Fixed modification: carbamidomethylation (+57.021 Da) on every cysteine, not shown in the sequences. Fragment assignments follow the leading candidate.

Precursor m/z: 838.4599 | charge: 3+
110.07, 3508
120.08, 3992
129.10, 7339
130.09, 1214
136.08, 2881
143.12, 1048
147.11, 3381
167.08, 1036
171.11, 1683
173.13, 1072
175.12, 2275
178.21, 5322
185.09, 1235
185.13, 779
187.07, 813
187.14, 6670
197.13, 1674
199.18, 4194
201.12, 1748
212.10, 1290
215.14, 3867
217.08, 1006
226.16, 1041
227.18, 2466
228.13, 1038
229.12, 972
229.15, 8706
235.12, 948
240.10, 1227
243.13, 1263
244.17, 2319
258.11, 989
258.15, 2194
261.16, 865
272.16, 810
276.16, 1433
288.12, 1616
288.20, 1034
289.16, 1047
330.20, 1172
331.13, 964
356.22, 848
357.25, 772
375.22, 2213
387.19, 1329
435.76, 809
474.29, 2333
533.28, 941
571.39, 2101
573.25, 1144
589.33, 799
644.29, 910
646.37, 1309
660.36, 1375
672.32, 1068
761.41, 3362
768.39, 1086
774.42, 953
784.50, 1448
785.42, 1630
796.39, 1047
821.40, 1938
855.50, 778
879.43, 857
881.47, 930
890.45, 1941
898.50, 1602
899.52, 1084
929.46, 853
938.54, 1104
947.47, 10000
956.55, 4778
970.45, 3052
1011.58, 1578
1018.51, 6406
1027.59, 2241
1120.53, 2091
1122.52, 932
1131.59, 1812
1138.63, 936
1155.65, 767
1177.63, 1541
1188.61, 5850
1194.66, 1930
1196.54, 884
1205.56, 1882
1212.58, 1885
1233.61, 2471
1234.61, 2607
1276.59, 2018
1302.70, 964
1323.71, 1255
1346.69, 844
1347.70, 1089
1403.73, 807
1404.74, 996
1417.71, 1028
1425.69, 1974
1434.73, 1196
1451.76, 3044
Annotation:
- y(1)+ +K, 147.11
- y(2)+ +E, 276.16
- y(3)+ +V, 375.22
- y(4)+ +V, 474.29
- y(6)+ +GE, 660.36
- y(7)+ +T, 761.41
- y(8)+ +E, 890.45
- y(9)+ +G, 947.47
- y(10)+ +A, 1018.51
- y(11)+ +L, 1131.59
- y(12)+ +G, 1188.61
- y(1)-H2O+, 129.10
- y(1)-NH3+, 130.09
- y(2)-H2O+, 258.15
- y(9)-H2O+, 929.46
- internal AGE-H2O, 240.10
- internal AGE, 258.11
- internal TLG, 272.16
- internal GET, 288.12
- internal ELI, 356.22
- internal KEE, 387.19
Ranked matches:
- (+42.01)-NKKEELILTTLGLAGETGEVVEK: 0.99
Modifications: acetylation on the N-terminus
Calculated mass: 2512.3636 Da
Observed mass: 2512.358 Da
Residues whose order the peaks leave open: N1-L11, G18-E19

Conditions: The sample originates from Borreliella burgdorferi. Recorded for this sample: run type: fraction series; strain: B31-5A4; extract: total proteome, high pH reversed-phase fractionation; fraction: fraction 3.